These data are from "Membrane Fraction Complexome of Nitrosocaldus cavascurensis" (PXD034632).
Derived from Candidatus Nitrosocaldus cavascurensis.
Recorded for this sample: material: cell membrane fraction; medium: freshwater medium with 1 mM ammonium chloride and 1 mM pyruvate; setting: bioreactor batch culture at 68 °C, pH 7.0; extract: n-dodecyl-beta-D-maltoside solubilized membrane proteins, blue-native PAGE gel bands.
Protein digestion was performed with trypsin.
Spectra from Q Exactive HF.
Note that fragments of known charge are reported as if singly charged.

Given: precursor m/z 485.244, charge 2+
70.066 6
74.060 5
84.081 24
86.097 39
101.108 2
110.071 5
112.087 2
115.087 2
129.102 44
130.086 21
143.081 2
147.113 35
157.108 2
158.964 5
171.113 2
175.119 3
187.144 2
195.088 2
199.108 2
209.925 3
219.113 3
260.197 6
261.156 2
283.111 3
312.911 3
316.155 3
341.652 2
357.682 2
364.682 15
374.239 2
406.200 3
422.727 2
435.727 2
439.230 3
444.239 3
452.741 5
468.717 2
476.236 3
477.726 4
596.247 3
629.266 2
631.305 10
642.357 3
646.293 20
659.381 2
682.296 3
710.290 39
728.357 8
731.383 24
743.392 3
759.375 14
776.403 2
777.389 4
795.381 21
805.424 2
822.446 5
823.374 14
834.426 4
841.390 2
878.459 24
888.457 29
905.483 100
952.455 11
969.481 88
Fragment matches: [(147.113, "y1 +K"), (260.197, "y2 +L"), (374.239, "y3 +N"), (659.381, "y5 +RE"), (822.446, "y6 +Y"), (596.247, "b4"), (710.290, "b5 +N"), (823.374, "b6 +L"), (129.102, "y1-H2O"), (130.086, "y1-NH3"), (642.357, "y5-NH3"), (805.424, "y6-NH3"), (646.293, "b5-CH4SO"), (759.375, "b6-CH4SO"), (283.111, "a2"), (682.296, "a5"), (795.381, "a6"), (476.236, "precursor-H2O^2+"), (969.481, "precursor"), (84.081, "imm K-NH3"), (86.097, "imm L/I"), (101.108, "imm K"), (112.087, "imm R-NH3")]
Candidate sequences: {"M[+15.9949]YRENLK": 0.99}
Modifications: oxidation on M1
Explained intensity: 56%
Cleavages seen: 5 of 6
Source protein: Putative cytochrome oxidase assembly protein (ctaA, A0A2K5ASX1)
Location: 142-148
Species: Candidatus Nitrosocaldus
Order taken from the database: R3-E4